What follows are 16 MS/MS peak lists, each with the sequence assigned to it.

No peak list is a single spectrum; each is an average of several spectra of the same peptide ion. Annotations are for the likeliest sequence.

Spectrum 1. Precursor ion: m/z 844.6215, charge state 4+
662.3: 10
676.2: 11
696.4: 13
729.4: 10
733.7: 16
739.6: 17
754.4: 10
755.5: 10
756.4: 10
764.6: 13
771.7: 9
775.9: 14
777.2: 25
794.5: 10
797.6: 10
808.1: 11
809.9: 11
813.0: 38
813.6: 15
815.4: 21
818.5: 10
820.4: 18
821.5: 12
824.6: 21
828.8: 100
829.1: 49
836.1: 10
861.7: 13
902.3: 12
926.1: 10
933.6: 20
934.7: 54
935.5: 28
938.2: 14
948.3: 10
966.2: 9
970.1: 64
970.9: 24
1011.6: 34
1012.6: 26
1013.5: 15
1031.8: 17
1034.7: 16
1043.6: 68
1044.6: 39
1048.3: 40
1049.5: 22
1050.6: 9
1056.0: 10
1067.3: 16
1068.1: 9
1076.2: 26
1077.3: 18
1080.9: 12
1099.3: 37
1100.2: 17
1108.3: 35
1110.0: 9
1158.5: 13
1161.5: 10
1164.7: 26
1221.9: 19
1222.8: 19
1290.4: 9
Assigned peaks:
b5: 662.3
b7: 820.4
b7 isotope: 821.5
b14 2+: 828.8
b8: 933.6
y14 2+: 934.7
y15 2+: 970.1
y16 2+: 1043.6
b9: 1048.3
b9 isotope: 1049.5
y17 2+: 1108.3
b10: 1161.5
y18 2+: 1164.7
Best match: HM(+15.99)TEFTGLDLEM(+15.99)AFNEHYHEVM(+15.99)EFIEK, 90%
Explained intensity: 36%

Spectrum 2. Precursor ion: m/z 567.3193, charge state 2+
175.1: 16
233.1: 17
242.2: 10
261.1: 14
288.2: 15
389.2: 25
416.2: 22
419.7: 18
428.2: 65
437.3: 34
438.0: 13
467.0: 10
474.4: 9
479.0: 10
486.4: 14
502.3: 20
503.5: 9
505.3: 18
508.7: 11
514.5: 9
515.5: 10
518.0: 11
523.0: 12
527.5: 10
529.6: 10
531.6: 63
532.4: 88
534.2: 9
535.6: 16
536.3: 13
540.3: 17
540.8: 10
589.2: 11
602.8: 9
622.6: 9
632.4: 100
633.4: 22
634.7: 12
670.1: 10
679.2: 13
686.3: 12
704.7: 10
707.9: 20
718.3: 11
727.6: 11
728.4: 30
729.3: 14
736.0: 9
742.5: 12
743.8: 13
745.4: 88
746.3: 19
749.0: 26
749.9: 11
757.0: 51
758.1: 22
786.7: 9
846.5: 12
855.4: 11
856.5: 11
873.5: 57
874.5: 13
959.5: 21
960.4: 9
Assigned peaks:
y1: 175.1
a2: 233.1
b2: 261.1
y2: 288.2
b3: 389.2
y3: 416.2
y7-H2O 2+: 428.2
y7 2+: 437.3
b4: 502.3
y5: 632.4
y5 isotope: 633.4
b6: 718.3
y6-NH3: 728.4
y6-NH3 isotope: 729.3
y6: 745.4
y6 isotope: 746.3
b7: 846.5
y7: 873.5
y7 isotope: 874.5
b8: 959.5
b8 isotope: 960.4
Best match: FLQLSEQIR, 99%
Explained intensity: 48%

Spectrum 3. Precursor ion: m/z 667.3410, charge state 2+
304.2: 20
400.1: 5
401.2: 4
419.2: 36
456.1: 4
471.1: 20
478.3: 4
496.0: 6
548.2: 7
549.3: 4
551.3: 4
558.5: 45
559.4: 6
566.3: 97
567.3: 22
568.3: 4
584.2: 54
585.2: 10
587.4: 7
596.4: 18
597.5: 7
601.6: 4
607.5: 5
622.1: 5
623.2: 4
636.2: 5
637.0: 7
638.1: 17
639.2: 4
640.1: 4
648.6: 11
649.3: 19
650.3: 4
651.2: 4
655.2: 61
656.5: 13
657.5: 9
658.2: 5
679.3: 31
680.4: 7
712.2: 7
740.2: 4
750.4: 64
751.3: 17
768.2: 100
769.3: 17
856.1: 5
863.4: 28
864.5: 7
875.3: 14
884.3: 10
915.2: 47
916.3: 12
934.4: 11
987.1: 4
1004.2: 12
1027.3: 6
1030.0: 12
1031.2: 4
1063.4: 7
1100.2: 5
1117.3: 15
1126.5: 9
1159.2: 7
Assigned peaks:
y2: 304.2
b4: 400.1
y3: 419.2
b5: 471.1
y4-H2O: 548.2
y4: 566.3
b6: 584.2
b6 isotope: 585.2
y10 2+: 596.4
b7-NH3: 638.1
b7-NH3 isotope: 639.2
b7: 655.2
y5: 679.3
y5 isotope: 680.4
y6: 750.4
b8: 768.2
b8 isotope: 769.3
y7: 863.4
y7 isotope: 864.5
b9: 915.2
b9 isotope: 916.3
y8: 934.4
y9: 1063.4
Best match: AAQEALAIFDER, 99%
Explained intensity: 67%

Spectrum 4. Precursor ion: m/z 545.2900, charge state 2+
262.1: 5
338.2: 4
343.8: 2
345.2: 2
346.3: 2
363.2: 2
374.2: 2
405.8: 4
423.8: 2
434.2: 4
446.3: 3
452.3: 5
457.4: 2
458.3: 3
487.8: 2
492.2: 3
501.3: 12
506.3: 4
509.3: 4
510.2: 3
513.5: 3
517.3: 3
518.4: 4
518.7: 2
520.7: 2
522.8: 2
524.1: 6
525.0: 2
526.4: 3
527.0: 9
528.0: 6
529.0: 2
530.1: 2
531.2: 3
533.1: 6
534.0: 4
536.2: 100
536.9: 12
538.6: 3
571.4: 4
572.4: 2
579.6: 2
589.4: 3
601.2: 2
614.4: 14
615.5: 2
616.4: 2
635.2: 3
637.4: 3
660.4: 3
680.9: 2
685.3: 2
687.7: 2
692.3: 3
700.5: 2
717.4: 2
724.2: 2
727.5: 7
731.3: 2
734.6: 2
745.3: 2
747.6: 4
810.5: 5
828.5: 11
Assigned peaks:
b2: 262.1
y2: 338.2
b3-H2O: 345.2
b3: 363.2
b4-H2O: 458.3
y3: 501.3
precursor-H2O 2+: 536.2
b5-H2O: 571.4
b5: 589.4
y4: 614.4
y4 isotope: 615.5
y5: 727.5
y6-H2O: 810.5
y6: 828.5
Best match: FNTLLYYR, 99%
Explained intensity: 53%

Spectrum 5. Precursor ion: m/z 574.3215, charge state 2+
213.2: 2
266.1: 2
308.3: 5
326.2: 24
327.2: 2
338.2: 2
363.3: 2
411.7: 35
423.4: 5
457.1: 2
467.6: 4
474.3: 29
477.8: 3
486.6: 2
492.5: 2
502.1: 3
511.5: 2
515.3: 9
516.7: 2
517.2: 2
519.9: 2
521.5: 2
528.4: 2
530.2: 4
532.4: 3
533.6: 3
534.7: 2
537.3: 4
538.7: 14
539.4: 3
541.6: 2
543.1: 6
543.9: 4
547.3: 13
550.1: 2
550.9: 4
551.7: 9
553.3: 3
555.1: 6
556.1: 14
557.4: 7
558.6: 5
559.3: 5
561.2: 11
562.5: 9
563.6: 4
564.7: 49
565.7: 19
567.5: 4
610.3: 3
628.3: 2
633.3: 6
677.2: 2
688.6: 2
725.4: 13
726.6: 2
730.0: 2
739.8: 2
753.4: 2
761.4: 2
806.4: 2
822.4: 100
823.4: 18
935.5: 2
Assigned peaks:
b3-H2O: 308.3
b3: 326.2
y7 2+: 363.3
y8 2+: 411.7
y5: 515.3
y6-H2O: 610.3
y6: 628.3
b6: 633.3
y7: 725.4
y7 isotope: 726.6
y8: 822.4
y8 isotope: 823.4
y9: 935.5
Best match: DPLPPIPSSPK, 99%
Explained intensity: 43%

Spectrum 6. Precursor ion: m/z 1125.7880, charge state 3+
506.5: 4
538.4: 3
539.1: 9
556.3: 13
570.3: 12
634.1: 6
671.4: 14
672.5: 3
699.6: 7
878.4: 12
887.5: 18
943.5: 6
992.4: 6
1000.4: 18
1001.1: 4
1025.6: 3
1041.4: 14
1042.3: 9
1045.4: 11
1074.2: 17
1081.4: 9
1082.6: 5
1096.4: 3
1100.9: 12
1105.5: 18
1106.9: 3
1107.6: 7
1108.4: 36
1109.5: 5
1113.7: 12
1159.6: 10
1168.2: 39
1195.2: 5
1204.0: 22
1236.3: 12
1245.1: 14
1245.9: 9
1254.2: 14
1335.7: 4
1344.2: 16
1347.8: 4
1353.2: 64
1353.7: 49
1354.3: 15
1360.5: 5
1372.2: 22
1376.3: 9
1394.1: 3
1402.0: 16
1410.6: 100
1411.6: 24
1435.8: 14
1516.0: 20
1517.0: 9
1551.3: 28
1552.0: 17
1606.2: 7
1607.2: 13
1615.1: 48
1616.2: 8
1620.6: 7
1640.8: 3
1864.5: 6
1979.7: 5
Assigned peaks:
y4: 506.5
b5-H2O: 538.4
b5: 556.3
b6: 671.4
b6 isotope: 672.5
y16 2+: 878.4
y8: 887.5
y18 2+: 1000.4
b10: 1041.4
b10 isotope: 1042.3
y19 2+: 1074.2
y10: 1081.4
y10 isotope: 1082.6
y20-H2O 2+: 1108.4
y21 2+: 1168.2
b23-H2O 2+: 1236.3
b23 2+ or y23-H2O 2+: 1245.1
y23 2+: 1254.2
y25-H2O 2+: 1344.2
y25 2+: 1353.2
y26 2+: 1410.6
b27 2+: 1435.8
b28 2+: 1516.0
b29 2+: 1551.3
b30-H2O 2+: 1606.2
b30 2+: 1615.1
b15: 1620.6
y15: 1640.8
b18: 1979.7
Best match: IDNNVDPTTATSM(+15.99)DEDEDEEGGHPGVQC(+57.02)AQQ, 99%
Explained intensity: 60%

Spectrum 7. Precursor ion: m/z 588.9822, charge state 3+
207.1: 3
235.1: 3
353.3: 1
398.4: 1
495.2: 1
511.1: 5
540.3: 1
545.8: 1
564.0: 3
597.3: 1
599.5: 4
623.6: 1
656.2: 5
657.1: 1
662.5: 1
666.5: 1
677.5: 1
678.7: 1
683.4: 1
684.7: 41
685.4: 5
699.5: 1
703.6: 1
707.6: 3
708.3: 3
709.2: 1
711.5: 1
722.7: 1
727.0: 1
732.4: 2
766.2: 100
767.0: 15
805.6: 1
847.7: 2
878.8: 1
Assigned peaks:
a2: 207.1
b2: 235.1
y9 2+: 564.0
y10 2+: 599.5
y11 2+: 656.2
y12 2+: 684.7
b7-H2O: 708.3
b7-H2O isotope: 709.2
y13 2+: 766.2
y14 2+: 847.7
Best match: AYYGLASTILDFRFK, 99%
Explained intensity: 76%

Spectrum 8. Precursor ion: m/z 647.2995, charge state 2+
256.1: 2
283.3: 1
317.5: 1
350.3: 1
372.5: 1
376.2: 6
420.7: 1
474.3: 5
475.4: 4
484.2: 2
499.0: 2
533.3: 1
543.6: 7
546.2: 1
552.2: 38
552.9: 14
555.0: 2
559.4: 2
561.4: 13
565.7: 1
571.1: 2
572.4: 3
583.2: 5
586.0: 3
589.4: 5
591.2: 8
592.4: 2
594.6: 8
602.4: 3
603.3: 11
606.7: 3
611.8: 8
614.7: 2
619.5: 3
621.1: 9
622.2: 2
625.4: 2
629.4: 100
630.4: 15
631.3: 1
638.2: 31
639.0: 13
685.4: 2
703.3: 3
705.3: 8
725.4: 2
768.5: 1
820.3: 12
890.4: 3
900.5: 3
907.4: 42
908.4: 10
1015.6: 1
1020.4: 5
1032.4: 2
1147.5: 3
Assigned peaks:
b3-H2O: 256.1
y3: 376.2
b5: 474.3
y10-H2O 2+: 552.2
y10 2+: 561.4
b6: 589.4
y5: 591.2
y11 2+: 611.8
precursor-H2O 2+: 638.2
b7: 703.3
y6: 705.3
y7: 820.3
b9-H2O: 900.5
y8: 907.4
y8 isotope: 908.4
y9: 1020.4
b10: 1032.4
b11: 1147.5
Best match: ATTLSDNSQNDK, 99%
Explained intensity: 46%

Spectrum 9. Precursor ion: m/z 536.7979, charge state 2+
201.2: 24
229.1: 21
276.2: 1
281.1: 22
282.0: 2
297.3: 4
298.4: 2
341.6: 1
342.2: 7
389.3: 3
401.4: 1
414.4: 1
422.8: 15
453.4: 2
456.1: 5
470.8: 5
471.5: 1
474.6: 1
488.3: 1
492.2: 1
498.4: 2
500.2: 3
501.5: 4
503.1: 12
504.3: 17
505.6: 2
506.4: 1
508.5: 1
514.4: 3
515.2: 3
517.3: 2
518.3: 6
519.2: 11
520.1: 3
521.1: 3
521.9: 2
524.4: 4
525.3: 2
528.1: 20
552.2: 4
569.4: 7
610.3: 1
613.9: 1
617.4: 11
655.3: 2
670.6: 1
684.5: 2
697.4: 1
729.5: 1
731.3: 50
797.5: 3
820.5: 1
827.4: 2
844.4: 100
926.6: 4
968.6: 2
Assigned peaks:
a2: 201.2
b2: 229.1
b3: 342.2
y3: 389.3
y7 2+: 422.8
b4: 456.1
y4: 504.3
precursor-H2O 2+: 528.1
b5-NH3: 552.2
b5: 569.4
y5: 617.4
b6: 684.5
y6: 731.3
b7: 797.5
y7-NH3: 827.4
y7: 844.4
b8: 926.6
Best match: DIINIDIEK, 99%
Explained intensity: 71%

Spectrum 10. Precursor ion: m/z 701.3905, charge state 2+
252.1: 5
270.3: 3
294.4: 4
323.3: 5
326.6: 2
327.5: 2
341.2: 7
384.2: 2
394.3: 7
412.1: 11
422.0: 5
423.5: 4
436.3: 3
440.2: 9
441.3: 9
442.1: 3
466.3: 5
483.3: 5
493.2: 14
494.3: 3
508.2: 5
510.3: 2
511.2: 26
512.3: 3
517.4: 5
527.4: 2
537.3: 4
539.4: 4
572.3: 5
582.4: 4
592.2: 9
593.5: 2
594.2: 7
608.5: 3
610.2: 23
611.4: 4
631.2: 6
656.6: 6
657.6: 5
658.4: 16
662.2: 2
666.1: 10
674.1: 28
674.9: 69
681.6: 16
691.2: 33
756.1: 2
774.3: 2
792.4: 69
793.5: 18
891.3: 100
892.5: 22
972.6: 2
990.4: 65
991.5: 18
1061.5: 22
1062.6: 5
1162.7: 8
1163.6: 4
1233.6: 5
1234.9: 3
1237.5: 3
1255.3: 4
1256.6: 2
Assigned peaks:
b4: 341.2
a5: 384.2
b5: 412.1
y4: 466.3
a6: 483.3
b6-H2O: 493.2
b6-H2O isotope: 494.3
b6: 511.2
b6 isotope: 512.3
b7-H2O: 592.2
y5: 594.2
b7: 610.2
y13 2+: 666.1
y6-NH3: 674.1
y6: 691.2
y7-H2O: 774.3
y7: 792.4
y7 isotope: 793.5
y8: 891.3
y9: 990.4
y9 isotope: 991.5
y10: 1061.5
y10 isotope: 1062.6
y11: 1162.7
y11 isotope: 1163.6
y12: 1233.6
b13-H2O: 1237.5
Best match: APATAVVTPQTAFK, 99%
Explained intensity: 66%

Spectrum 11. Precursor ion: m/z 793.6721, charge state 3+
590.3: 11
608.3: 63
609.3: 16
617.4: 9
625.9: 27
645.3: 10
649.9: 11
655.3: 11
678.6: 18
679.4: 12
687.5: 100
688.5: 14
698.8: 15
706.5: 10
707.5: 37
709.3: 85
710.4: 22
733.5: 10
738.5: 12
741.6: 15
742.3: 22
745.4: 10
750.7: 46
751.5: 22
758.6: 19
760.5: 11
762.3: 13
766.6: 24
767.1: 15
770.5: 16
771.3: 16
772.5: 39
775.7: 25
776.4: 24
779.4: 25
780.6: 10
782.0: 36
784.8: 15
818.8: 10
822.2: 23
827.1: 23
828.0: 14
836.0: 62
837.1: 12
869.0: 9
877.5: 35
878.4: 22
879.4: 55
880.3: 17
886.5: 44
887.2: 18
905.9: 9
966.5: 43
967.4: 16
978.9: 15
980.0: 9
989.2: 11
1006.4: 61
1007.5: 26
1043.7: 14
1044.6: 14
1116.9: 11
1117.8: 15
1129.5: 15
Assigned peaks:
y5-H2O: 590.3
y5: 608.3
y5 isotope: 609.3
b11 2+: 625.9
y12 2+: 687.5
b12 2+: 707.5
y6: 709.3
y6 isotope: 710.4
b13 2+: 750.7
b14 2+: 779.4
b15 2+: 836.0
b8 or b16-H2O 2+: 877.5
y8: 879.4
y8 isotope: 880.3
b16 2+: 886.5
y16 2+ or b17-H2O 2+: 905.9
y9: 966.5
y9 isotope: 967.4
b9: 1006.4
b9 isotope: 1007.5
y18 2+: 1044.6
y10: 1129.5
Best match: AGYNYHGNEPM(+15.99)YSGITGQEM(+15.99)K, 99%
Explained intensity: 55%

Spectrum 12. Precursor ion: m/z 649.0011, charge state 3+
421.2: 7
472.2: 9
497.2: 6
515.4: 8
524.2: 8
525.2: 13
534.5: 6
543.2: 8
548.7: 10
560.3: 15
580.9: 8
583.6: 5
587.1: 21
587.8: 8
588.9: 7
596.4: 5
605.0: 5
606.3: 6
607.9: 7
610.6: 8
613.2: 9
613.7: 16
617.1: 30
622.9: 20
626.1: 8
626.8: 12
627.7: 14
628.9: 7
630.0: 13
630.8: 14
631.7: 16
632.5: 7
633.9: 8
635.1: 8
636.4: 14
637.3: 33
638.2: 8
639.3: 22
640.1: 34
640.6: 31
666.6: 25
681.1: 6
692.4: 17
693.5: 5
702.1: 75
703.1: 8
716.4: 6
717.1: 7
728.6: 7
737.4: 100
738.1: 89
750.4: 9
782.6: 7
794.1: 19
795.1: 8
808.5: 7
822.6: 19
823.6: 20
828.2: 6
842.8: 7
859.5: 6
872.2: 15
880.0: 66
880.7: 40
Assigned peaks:
b5: 472.2
b6-H2O or y9 2+: 525.2
b6: 543.2
y10 2+: 560.3
y11 2+: 617.1
y12 2+: 666.6
y13 2+: 702.1
y15 2+: 794.1
y16 2+: 822.6
y17 2+: 880.0
Best match: GEDGLAAVLAHETAHQVAR, 99%
Explained intensity: 26%

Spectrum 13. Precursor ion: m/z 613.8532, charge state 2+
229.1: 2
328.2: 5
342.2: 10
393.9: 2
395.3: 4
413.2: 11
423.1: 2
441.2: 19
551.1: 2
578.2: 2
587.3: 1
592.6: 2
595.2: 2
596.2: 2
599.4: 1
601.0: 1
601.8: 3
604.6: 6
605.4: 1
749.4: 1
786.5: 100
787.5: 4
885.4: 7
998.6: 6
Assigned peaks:
b2: 229.1
b3: 342.2
a4: 413.2
b4: 441.2
y7: 786.5
y7 isotope: 787.5
y8: 885.4
y9: 998.6
Best match: IDLVPSEVLNK, 90%
Explained intensity: 82%

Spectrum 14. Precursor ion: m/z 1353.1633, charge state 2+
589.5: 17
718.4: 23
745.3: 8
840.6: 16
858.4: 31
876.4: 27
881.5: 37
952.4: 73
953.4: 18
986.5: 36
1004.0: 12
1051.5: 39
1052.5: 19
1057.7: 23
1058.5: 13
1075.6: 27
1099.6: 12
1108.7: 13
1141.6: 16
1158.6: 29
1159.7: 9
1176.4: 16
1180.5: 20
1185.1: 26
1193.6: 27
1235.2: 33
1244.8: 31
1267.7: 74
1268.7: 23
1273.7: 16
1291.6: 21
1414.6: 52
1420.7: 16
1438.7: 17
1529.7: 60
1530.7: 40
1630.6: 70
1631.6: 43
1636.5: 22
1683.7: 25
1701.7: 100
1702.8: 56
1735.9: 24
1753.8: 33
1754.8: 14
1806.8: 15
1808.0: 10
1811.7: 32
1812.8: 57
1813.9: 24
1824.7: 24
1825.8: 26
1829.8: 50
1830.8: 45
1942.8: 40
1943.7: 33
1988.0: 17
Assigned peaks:
y6: 718.4
b8-H2O: 745.3
b9-H2O: 858.4
b9: 876.4
y7: 881.5
y8: 952.4
y8 isotope: 953.4
b10-H2O: 986.5
y9: 1051.5
y9 isotope: 1052.5
b11: 1075.6
y20-H2O 2+: 1099.6
y20 2+: 1108.7
b12-H2O: 1158.6
b12-H2O isotope: 1159.7
b12: 1176.4
y10: 1180.5
y22 2+: 1193.6
y11: 1267.7
y11 isotope: 1268.7
b13: 1291.6
y12: 1414.6
b14-H2O: 1420.7
b14: 1438.7
y13: 1529.7
y13 isotope: 1530.7
y14: 1630.6
y14 isotope: 1631.6
y15-H2O: 1683.7
y15: 1701.7
y15 isotope: 1702.8
b17: 1753.8
b17 isotope: 1754.8
b18-H2O: 1806.8
b18-H2O isotope: 1808.0
y16-NH3: 1812.8
y16-NH3 isotope: 1813.9
b18: 1824.7
b18 isotope: 1825.8
y16: 1829.8
y16 isotope: 1830.8
y17: 1942.8
y17 isotope: 1943.7
b19: 1988.0
Best match: AFTGIGTDIQATDFSEVAYETVLEK, 99%
Explained intensity: 84%

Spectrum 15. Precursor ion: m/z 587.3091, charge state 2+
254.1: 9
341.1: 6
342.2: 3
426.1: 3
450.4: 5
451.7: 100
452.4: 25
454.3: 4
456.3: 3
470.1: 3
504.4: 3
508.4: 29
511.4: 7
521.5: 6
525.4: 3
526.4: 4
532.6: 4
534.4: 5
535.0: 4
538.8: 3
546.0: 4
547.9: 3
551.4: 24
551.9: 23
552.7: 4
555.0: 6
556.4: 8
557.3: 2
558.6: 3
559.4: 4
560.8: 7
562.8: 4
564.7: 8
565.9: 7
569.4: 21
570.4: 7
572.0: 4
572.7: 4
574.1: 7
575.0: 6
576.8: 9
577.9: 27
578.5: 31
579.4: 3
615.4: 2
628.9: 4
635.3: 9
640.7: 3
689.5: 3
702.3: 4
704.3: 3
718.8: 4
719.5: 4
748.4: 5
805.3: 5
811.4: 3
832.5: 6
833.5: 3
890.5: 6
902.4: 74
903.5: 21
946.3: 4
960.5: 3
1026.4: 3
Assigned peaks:
b3-H2O: 254.1
b5: 426.1
y4: 450.4
y9 2+: 451.7
y10 2+: 508.4
y11 2+: 551.9
precursor-H2O 2+: 578.5
y6: 635.3
y7: 748.4
b9: 811.4
y9: 902.4
y9 isotope: 903.5
Best match: ASLPGLNASSEK, 99%
Explained intensity: 50%

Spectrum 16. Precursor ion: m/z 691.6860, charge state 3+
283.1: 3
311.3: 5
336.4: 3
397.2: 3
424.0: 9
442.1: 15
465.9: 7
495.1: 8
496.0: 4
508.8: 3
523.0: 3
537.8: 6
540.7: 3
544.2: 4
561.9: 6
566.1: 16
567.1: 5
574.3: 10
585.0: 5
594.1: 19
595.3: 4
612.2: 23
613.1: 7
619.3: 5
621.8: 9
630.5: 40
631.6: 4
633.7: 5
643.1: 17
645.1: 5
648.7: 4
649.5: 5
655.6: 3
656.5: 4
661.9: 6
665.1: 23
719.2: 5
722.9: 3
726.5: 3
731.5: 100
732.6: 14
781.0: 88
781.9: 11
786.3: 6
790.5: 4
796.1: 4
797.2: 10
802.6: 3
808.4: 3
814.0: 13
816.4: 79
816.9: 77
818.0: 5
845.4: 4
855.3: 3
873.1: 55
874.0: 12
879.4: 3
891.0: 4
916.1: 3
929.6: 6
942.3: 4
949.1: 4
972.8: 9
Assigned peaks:
b5-H2O: 424.0
b5: 442.1
b6-H2O: 495.1
y9 2+: 566.1
y4: 574.3
b7-H2O: 594.1
b7: 612.2
b7 isotope: 613.1
y10 2+: 630.5
y12 2+: 731.5
y13 2+: 781.0
y6: 786.3
y14 2+: 816.4
y15 2+: 873.1
b10: 942.3
y17 2+: 972.8
Best match: GASLLAVAMQDDDLVHVYR, 99%
Explained intensity: 59%

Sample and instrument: The sample was taken from Schizosaccharomyces pombe. The method of fragmentation was CID. MS2 resolution: low (0.5 m/z tolerance).